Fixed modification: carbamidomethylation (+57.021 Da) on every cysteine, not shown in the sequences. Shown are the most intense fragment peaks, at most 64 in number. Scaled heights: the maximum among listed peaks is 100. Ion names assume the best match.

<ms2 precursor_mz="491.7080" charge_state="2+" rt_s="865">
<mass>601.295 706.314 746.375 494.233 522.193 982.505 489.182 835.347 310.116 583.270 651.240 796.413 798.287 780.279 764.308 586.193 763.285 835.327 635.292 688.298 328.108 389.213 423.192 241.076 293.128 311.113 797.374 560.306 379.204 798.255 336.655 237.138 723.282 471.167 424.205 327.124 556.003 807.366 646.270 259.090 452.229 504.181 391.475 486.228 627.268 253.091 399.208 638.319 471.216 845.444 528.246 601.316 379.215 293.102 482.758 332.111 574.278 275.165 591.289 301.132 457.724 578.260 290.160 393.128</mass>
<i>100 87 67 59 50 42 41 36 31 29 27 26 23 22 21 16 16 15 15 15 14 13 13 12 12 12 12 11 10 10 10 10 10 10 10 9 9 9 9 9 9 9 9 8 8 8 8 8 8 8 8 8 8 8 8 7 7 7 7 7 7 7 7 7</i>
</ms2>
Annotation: y4 489.182, y7 +GHD 798.287, b4 379.204, b5 +D 494.233, b6 +P 591.289, b7 +D 706.314, b8 +E 835.347, y2-18 259.090, y4-18 471.167, y5-18 586.193, y7-18 780.279, b7-18 688.298
Proposed peptide: AIGHDPDEE - 0.99
Molecular formula: C40H59N11O18
Matched intensity: 30%
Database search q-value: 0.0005
Protein: Sec-independent protein translocase protein TatC (tatC, A0A0H3CB23)
Residues: 4-12
Neutral mass: 981.401 Da
Termini: one end was not made by the enzyme
Residues the ladder does not order: A1-I2, G3-H4

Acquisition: In terms of species, the sample is from Caulobacter vibrioides NA1000. Experimental condition: strain: NA1000; medium: PYE. Digestion: trypsin. Spectra from timsTOF Pro.